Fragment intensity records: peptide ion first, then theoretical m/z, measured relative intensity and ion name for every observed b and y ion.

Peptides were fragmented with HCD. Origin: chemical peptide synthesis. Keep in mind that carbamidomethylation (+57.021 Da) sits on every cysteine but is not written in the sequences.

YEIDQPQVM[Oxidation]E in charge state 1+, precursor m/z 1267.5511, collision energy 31
293.113	150	b2+
295.096	110	y2+
394.164	280	y3+
406.197	30	b3+
521.224	50	b4+
522.223	30	y4+
619.276	999	y5+
649.283	90	b5+
746.336	30	b6+
747.334	30	y6+
874.394	30	b7+
973.463	50	b8+

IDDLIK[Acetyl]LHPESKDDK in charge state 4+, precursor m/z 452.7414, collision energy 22
147.113	20	y1+
229.118	260	b2+
262.140	80	y2+
296.650	90	y5++
344.145	200	b3+
409.698	50	y7++
413.551	30	y10+++
451.245	220	y11+++
457.229	70	b4+
478.228	60	y8++
488.940	250	y12+++
516.275	20	b13+++
527.282	210	y13+++
534.770	180	y9++
565.625	220	y14+++
570.313	30	b5+
608.832	20	b10++
619.822	749	y10++
676.364	999	y11++
732.906	240	y12++
790.420	20	y13++
818.389	50	y7+

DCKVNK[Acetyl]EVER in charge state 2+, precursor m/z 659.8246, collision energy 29
175.119	190	y1+
276.065	250	b2+
304.162	70	y2+
403.230	120	y3+
404.160	140	b3+
503.228	230	b4+
522.296	470	y8++
532.273	120	y4+
602.311	999	y9++
617.271	20	b5+
702.378	170	y5+
787.377	20	b6+
816.421	879	y6+
915.489	779	y7+
1015.488	20	b8+
1043.584	190	y8+
1144.530	20	b9+

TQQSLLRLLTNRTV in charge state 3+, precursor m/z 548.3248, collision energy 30
230.114	200	b2+
358.172	20	b3+
414.240	10	b7++
486.801	30	y8++
489.278	10	y4+
543.343	70	y9++
590.326	60	y5+
599.885	60	y10++
643.401	330	y11++
703.410	20	y6+
707.430	999	y12++
763.444	80	b13++
771.460	50	y13++

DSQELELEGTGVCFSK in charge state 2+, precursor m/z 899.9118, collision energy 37
147.113	160	y1+
203.066	190	b2+
234.145	390	y2+
331.125	250	b3+
381.213	280	y3+
460.167	509	b4+
541.244	999	y4+
573.251	140	b5+
640.312	140	y5+
697.334	370	y6+
702.294	60	b6+
798.381	130	y7+
855.403	500	y8+
984.445	300	y9+
1097.530	280	y10+
1226.572	130	y11+
1339.656	70	y12+

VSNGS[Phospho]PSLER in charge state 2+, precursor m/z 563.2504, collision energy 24
175.119	120	y1+
187.108	360	b2+
301.151	30	b3+
304.162	90	y2+
358.172	60	b4+
417.246	70	y3+
470.200	589	y8++
504.278	40	y4+
513.716	529	y9++
601.330	999	y5+
768.329	130	y6+
825.350	450	y7+
939.393	559	y8+
1026.425	440	y9+

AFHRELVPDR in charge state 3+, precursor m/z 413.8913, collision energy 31
175.119	999	y1+
194.103	135	y3++
219.113	51	b2+
256.640	34	b4++
290.146	102	y2+
321.161	203	b5++
377.703	169	b6++
387.199	948	y3+
427.238	17	b7++
442.751	152	y7++
486.267	119	y4+
511.281	931	y8++
512.273	102	b4+
584.815	271	y9++
599.351	68	y5+
641.315	135	b5+
728.394	68	y6+
754.399	169	b6+
853.468	17	b7+

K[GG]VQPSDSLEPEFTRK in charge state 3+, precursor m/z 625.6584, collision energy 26
147.113	110	y1+
342.214	160	b2+
389.216	739	y6++
428.712	140	b7++
470.272	310	b3+
485.254	50	b8++
549.775	80	b9++
551.330	70	y4+
553.796	50	y9++
611.309	150	y10++
680.373	40	y5+
703.352	390	y12++
767.381	160	y13++
769.384	80	b6+
777.425	999	y6+
816.915	50	y14++
856.416	250	b7+
906.468	210	y7+
969.500	160	b8+
1098.543	250	b9+

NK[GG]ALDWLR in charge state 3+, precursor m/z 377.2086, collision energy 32
175.119	559	y1+
214.616	40	b3++
288.203	460	y2+
357.188	509	b2+
428.225	350	b3+
474.282	839	y3+
589.309	999	y4+
702.393	250	y5+
773.430	230	y6+

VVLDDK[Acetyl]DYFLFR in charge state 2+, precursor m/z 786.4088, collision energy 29
175.119	230	y1+
199.144	929	b2+
322.187	290	y2+
435.271	280	y3+
582.340	200	y4+
687.340	290	y10++
745.403	300	y5+
860.430	699	y6+
1030.536	310	y7+
1145.563	579	y8+
1260.589	999	y9+
1373.674	909	y10+